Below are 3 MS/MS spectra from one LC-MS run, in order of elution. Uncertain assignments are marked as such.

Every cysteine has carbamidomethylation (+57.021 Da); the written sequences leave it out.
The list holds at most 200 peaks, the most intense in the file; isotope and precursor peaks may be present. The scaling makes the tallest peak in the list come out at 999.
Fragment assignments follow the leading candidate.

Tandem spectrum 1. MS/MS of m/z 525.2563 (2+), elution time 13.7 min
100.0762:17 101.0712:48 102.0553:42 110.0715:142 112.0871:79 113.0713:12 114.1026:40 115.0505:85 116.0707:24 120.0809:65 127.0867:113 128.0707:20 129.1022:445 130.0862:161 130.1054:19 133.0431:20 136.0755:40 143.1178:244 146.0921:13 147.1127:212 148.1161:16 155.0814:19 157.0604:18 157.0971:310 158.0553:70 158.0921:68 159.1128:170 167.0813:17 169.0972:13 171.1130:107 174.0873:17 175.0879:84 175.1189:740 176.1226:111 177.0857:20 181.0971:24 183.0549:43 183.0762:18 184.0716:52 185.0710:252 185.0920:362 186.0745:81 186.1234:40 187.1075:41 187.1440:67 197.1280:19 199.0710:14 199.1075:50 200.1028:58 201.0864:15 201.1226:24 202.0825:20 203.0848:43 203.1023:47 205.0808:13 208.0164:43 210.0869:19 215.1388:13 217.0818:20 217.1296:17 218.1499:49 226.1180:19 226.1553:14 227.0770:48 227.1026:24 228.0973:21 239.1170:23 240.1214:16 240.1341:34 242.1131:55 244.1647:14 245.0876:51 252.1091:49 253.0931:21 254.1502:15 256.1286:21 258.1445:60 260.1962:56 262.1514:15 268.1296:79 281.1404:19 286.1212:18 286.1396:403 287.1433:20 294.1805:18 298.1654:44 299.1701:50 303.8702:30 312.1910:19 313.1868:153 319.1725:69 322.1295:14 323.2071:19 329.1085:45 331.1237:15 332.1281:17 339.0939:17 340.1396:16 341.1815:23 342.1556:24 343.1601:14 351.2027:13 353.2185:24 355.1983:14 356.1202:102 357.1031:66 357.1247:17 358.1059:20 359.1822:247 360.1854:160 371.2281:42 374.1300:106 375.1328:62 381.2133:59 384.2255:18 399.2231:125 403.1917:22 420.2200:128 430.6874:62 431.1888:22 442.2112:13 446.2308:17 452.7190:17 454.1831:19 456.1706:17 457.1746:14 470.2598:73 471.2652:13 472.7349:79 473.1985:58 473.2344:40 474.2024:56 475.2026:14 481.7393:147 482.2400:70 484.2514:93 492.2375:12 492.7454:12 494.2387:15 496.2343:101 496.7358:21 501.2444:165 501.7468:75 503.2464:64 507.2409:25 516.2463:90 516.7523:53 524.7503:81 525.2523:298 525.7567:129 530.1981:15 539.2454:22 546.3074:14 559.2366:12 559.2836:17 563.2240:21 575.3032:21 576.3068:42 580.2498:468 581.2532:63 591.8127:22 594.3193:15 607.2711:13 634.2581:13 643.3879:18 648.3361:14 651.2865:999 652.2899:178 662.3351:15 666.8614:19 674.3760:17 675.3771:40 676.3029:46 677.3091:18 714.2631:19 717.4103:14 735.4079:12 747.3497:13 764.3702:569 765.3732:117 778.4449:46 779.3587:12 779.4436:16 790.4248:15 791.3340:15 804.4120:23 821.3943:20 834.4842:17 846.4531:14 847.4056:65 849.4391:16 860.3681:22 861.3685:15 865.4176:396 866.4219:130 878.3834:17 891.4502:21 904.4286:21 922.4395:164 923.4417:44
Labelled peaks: none
Peptide call: unidentified

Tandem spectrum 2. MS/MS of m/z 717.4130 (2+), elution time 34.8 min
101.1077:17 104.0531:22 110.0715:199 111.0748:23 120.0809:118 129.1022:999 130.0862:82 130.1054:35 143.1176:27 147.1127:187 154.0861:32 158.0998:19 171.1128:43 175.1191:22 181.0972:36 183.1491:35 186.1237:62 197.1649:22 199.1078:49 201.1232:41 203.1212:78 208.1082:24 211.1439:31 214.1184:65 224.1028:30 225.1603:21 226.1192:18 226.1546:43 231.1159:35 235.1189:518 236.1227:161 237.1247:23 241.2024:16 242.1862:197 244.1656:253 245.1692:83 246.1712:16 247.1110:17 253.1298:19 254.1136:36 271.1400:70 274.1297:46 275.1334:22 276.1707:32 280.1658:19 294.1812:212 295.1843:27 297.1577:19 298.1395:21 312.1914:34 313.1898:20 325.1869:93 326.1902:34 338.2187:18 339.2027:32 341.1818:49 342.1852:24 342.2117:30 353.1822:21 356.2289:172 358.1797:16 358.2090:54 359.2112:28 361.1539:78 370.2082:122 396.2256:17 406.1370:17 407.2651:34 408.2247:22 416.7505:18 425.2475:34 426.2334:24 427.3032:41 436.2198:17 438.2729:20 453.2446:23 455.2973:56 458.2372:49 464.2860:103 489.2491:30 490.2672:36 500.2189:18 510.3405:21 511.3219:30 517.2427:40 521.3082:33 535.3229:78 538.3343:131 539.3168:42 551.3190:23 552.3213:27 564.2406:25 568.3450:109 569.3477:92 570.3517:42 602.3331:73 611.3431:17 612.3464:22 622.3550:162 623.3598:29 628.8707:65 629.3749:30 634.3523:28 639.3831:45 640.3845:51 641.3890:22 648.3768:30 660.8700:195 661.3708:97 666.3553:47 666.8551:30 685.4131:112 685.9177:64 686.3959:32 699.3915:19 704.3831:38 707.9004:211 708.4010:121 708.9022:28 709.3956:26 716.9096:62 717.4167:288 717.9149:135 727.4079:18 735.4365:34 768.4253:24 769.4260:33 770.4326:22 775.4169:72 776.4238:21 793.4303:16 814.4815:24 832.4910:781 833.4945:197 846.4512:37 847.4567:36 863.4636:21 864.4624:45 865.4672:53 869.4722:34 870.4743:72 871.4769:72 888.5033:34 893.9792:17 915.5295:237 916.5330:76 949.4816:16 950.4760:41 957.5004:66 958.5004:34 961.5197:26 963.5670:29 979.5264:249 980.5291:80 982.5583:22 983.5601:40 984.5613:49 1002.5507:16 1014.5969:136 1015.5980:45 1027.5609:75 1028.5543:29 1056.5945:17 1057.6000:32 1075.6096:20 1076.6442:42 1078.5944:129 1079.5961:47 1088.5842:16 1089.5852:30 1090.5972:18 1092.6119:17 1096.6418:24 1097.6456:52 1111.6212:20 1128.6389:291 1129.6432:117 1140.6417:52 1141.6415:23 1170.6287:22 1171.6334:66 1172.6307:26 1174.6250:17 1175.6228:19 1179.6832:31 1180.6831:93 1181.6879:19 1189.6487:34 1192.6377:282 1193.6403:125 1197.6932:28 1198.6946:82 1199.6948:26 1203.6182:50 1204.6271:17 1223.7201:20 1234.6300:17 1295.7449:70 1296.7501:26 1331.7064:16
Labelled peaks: [(147.1127, "y1 +K"), (294.1812, "y2 +F"), (407.2651, "y3 +L"), (464.2860, "y4 +G"), (535.3229, "y5 +A"), (622.3550, "y6 +S"), (735.4365, "y7 +L"), (832.4910, "y8 +P"), (416.7505, "y8++"), (979.5264, "y9 +M(+15.99)"), (490.2672, "y9++"), (1078.5944, "y10 +V"), (1192.6377, "y11 +N"), (660.8700, "y12++ +K"), (242.1862, "b2 +IK"), (356.2289, "b3 +N"), (455.2973, "b4 +V"), (602.3331, "b5 +M(+15.99)"), (699.3915, "b6 +P"), (1027.5609, "b10"), (1140.6417, "b11 +L"), (129.1022, "y1-H2O"), (130.0862, "y1-NH3"), (276.1707, "y2-H2O"), (814.4815, "y8-H2O"), (915.5295, "y9-CH4SO"), (961.5197, "y9-H2O"), (1014.5969, "y10-CH4SO"), (1128.6389, "y11-CH4SO"), (1174.6250, "y11-H2O"), (628.8707, "y12-CH4SO++"), (225.1603, "b2-NH3"), (338.2187, "b3-H2O"), (339.2027, "b3-NH3"), (438.2729, "b4-NH3"), (538.3343, "b5-CH4SO"), (963.5670, "b10-CH4SO"), (1076.6442, "b11-CH4SO"), (1223.7201, "b12-CH4SO"), (427.3032, "a4"), (685.4131, "precursor-CH4SO++"), (717.4167, "precursor++"), (342.2117, "KNV internal"), (358.1797, "M(+15.99)PL internal"), (361.1539, "NVM(+15.99) internal"), (426.2334, "PLSAG internal"), (489.2491, "KNVM(+15.99) internal"), (539.3168, "PLSAGL internal"), (101.1077, "Imm-K"), (104.0531, "Imm-M"), (120.0809, "Imm-F"), (130.1054, "y1-H2O iso1"), (295.1843, "y2 iso1"), (623.3598, "y6 iso1"), (629.3749, "y12-CH4SO++ iso1"), (661.3708, "y12++ iso1"), (685.9177, "precursor-CH4SO++ iso1"), (717.9149, "precursor++ iso1"), (833.4945, "y8 iso1"), (916.5330, "y9-CH4SO iso1"), (980.5291, "y9 iso1"), (1015.5980, "y10-CH4SO iso1"), (1079.5961, "y10 iso1"), (1129.6432, "y11-CH4SO iso1"), (1141.6415, "b11 iso1"), (1175.6228, "y11-H2O iso1"), (1193.6403, "y11 iso1")]
Peptide call: IKNVM(+15.99)PLSAGLFK
ID confidence: confident, 99%
Calculated mass: 1432.8112 Da
Source protein: Ryanodine receptor 2 (RYR2, Q92736)

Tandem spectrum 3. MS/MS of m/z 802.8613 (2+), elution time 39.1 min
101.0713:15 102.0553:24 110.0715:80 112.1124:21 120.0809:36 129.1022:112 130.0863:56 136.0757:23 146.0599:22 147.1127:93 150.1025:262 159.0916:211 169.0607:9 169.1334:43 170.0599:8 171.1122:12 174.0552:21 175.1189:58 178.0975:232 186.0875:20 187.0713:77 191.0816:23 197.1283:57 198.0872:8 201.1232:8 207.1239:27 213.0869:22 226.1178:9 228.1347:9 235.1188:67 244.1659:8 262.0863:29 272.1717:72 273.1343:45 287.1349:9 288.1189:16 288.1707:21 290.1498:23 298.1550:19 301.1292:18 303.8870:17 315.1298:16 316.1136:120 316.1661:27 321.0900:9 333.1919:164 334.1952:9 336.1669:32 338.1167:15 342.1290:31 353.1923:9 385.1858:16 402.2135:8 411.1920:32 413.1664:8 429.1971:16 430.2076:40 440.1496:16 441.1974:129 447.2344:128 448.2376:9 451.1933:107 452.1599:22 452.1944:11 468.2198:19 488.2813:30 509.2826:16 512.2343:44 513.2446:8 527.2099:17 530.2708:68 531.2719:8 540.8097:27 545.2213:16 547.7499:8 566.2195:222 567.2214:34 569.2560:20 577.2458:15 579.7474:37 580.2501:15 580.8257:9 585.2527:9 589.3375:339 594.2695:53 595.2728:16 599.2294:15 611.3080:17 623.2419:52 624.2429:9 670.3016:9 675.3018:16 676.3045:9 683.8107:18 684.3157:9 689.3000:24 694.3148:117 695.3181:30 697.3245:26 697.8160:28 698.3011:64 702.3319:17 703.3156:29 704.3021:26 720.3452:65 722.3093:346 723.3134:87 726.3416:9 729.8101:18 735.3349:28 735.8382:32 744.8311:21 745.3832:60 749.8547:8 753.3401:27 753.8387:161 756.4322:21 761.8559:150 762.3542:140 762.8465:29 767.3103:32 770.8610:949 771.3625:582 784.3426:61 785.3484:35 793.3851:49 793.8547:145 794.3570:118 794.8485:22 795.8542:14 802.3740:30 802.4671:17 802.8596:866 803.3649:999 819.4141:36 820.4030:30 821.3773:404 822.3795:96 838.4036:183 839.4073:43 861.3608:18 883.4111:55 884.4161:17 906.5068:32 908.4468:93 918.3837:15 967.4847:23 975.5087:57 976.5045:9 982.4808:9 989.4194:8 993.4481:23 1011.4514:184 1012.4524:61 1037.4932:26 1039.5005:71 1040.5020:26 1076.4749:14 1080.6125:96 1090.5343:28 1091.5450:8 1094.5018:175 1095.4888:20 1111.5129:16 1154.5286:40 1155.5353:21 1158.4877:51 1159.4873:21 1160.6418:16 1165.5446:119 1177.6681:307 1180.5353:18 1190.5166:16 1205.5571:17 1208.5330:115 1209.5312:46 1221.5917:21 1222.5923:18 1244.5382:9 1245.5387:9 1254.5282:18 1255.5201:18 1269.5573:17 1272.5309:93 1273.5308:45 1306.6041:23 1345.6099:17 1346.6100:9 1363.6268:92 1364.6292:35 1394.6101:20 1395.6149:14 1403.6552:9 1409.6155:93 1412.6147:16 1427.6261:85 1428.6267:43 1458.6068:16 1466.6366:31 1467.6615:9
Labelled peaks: none
Peptide call: no reliable match

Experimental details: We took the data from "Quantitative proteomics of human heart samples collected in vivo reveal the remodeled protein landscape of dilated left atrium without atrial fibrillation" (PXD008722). Sample from Homo sapiens. The sample: material: right atrium biopsy; clinical group: mitral valve regurgitation; fraction: 7. Digest: trypsin. Instrument: Q Exactive; fragmentation: HCD.